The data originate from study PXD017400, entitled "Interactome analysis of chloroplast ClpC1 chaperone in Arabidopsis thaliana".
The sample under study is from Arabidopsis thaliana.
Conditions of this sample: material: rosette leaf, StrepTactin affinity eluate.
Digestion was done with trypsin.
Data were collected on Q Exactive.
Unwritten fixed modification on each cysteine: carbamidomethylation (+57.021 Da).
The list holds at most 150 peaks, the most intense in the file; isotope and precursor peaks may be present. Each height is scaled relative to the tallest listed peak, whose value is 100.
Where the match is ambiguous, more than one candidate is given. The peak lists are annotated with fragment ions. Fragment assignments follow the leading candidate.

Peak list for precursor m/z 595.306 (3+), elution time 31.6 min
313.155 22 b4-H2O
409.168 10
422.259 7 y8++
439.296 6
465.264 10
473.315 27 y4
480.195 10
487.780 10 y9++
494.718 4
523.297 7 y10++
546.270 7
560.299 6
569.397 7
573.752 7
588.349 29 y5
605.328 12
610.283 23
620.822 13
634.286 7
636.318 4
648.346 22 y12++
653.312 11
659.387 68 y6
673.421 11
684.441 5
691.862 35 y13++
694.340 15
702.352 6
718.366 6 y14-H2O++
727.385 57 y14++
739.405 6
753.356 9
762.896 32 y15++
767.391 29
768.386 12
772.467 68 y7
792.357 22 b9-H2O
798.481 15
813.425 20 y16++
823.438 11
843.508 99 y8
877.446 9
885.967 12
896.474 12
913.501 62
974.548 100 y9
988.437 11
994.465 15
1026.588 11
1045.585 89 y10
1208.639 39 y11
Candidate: SATAASSYAMALADVAKR 99%
Chemical formula: C75H126N22O26S; Bonds covered: 13 of 17; Observed mass: 1782.896 Da; Peptide ends: one end was not made by the enzyme; Order not fixed by the main ion series: S1-A2, V15-R18